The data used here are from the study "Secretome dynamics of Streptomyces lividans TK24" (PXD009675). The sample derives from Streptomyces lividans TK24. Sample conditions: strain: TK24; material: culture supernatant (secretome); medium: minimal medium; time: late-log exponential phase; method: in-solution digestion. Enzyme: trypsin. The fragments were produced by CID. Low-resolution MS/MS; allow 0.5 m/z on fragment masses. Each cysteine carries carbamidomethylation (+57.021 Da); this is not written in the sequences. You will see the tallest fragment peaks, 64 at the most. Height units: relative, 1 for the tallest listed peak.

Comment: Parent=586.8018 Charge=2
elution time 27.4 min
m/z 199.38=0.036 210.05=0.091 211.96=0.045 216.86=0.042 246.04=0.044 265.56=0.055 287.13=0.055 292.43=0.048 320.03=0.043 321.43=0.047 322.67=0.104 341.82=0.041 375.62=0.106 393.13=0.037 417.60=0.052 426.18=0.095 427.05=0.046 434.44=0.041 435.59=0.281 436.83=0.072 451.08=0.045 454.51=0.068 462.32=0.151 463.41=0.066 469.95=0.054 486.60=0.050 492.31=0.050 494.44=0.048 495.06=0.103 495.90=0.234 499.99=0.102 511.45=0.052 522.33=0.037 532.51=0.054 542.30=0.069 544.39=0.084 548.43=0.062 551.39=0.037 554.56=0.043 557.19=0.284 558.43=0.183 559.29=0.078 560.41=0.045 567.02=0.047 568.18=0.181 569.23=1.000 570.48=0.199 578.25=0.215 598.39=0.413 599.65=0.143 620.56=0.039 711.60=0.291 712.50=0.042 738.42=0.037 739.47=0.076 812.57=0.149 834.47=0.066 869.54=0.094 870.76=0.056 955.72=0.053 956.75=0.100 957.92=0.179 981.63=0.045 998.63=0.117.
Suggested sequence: DTSGTLYLFR
Estimated probability: 99%
Lower-ranked matches: none found
Modified residues: none; Chemical formula: C53H81N13O17; Calculated monoisotopic mass: 1171.5873 Da; Matched intensity: 27%; Protein: Secreted protein (SLIV_24720, A0ABM5R5U4); Residues: 440-449; Species: Streptomyces lividans; Measured neutral mass: 1171.589 Da; Order not shown by the fragments: D1-T2, L8-F9
Fragment annotation:
- 598.39: y4
- 711.60: y5
- 812.57: y6
- 869.54: y7
- 956.75: y8
- 462.32: b5
- 738.42: b7
- 998.63: b9
- 435.59: y3 or y7 2+
- 578.25: prec-H2O 2+
- 712.50: y5 13C